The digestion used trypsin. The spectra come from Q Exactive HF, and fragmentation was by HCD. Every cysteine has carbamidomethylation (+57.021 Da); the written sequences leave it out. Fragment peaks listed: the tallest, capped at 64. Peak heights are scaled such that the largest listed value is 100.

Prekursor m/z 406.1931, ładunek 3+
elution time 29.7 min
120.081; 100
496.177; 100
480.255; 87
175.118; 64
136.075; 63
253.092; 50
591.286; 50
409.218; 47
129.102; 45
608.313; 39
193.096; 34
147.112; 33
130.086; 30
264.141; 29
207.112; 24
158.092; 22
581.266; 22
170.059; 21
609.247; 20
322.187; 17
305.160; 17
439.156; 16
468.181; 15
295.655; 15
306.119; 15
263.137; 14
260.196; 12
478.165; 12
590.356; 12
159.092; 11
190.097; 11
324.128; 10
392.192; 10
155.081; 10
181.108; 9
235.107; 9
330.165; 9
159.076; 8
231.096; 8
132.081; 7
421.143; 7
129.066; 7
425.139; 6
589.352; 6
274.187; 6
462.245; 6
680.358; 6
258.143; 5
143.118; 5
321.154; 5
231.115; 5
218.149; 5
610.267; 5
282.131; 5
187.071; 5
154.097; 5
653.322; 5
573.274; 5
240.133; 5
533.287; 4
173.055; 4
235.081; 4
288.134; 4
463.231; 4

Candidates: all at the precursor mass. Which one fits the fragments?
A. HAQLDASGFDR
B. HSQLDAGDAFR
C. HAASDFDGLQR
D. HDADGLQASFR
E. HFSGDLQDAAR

HDADGLQASFR, listed as D. The matched b and y ions number 2 for A, 3 for B, 1 for C, 9 for D and 1 for E.

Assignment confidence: 0.99
Explained peaks: 120.081 = F immonium, 496.177 = b5, 480.255 = y4, 175.118 = y1, 253.092 = b2, 591.286 = y5-NH3, 409.218 = y3, 608.313 = y5, 207.112 = int SF-CO, 158.092 = y1-NH3, 322.187 = y2, 305.160 = y2-NH3, 439.156 = b4, 468.181 = a5, 295.655 = y5-H2O++, 306.119 = b3-H2O, 478.165 = b5-H2O, 324.128 = b3, 392.192 = y3-NH3, 235.107 = int SF, 159.076 = int AS, 421.143 = b4-H2O, 462.245 = y4-H2O, 187.071 = int DA, 173.055 = int DG, 235.081 = b2-H2O, 463.231 = y4-NH3